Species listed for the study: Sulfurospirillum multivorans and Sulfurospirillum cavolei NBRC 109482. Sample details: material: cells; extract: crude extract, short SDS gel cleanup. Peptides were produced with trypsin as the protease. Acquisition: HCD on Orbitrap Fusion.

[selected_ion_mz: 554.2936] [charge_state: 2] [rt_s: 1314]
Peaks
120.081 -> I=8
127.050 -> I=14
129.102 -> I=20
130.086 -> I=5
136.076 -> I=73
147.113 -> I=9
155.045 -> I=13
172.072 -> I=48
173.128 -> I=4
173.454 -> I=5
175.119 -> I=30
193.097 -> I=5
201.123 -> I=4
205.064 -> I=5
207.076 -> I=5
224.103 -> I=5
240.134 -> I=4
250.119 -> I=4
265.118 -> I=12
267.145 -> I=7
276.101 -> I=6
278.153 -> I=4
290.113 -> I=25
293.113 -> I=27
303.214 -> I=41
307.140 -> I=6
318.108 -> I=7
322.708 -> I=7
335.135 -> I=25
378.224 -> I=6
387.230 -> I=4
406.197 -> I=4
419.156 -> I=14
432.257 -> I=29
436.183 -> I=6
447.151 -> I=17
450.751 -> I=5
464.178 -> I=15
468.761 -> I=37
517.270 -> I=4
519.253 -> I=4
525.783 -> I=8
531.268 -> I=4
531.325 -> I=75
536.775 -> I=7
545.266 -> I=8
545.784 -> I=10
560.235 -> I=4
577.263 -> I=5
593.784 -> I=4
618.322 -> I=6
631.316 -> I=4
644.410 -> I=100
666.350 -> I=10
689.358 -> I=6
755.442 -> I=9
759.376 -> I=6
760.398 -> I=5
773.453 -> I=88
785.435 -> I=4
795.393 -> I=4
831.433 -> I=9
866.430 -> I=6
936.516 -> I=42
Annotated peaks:
644.410  y5
773.453  y6
531.325  y4
136.076  immonium Y
172.072  b2
936.516  y7
303.214  y2
468.761  y7^2+
175.119  y1
432.257  y3
293.113  internal YE
335.135  b3
447.151  b4-NH3
464.178  b4
155.045  b2-NH3
265.118  internal YE-CO
545.784  prec-NH3^2+
755.442  y6-H2O
525.783  y8^2+
318.108  b3-NH3
322.708  y5^2+
378.224  y6-H2O^2+
307.140  a3
436.183  a4
577.263  b5
387.230  y6^2+
560.235  b5-NH3
406.197  internal YEI
517.270  y8-NH3^2+
Putative peptide: GNYEIVEKR (0.99)
Formula: C48H78N14O16 | Error: +0.6 ppm | Share of listed intensity explained: 76% | Cleavages seen: 8 of 8 | Observed mass: 1106.573 Da